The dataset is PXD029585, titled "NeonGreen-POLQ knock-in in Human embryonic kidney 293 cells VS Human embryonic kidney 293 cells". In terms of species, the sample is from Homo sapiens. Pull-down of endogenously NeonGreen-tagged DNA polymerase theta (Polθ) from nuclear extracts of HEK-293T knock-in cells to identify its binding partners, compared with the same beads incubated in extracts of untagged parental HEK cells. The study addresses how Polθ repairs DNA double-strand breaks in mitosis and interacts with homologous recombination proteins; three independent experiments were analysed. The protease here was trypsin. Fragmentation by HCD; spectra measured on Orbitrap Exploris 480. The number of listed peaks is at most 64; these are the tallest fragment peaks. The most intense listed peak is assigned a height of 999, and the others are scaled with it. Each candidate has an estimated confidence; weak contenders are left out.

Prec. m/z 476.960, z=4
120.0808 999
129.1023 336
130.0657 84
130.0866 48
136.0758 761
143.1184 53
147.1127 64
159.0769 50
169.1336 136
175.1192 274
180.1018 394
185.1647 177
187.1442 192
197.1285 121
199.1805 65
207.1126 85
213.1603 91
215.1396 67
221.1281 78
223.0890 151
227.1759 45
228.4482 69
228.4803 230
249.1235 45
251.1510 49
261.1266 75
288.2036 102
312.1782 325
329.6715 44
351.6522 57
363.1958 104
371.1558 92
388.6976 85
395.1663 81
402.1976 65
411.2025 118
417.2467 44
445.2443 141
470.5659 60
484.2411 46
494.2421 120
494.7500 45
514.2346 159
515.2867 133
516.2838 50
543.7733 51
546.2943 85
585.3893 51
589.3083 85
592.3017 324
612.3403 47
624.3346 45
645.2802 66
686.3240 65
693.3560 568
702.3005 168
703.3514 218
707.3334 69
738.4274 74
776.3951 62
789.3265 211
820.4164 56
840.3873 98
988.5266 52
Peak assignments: 120.0808 [immonium F] | 136.0758 [immonium Y] | 312.1782 [y2] | 175.1192 [y1] | 703.3514 [b6] | 789.3265 [y7] | 702.3005 [y6] | 514.2346 [y4] | 589.3083 [b5] | 395.1663 [y7++] | 645.2802 [y5] | 686.3240 [b6-NH3] | 351.6522 [y6++]
Proposed sequence: FGRDLNYCFSGMSDHR
Est. probability: 99%
Other contenders: none close
Mods: none
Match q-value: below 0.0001
Observed mass: 1903.811 Da